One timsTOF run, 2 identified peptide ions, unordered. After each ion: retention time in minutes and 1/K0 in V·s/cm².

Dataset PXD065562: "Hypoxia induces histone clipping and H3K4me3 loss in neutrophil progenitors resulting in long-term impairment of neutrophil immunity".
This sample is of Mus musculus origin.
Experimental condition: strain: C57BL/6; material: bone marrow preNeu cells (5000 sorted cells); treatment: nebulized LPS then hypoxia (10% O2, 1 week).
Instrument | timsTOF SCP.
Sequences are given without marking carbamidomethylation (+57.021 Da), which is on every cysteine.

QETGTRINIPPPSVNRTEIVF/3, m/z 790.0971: 23.9 min, 1/K0 0.963
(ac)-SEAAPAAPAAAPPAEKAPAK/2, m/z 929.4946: 14.9 min, 1/K0 1.219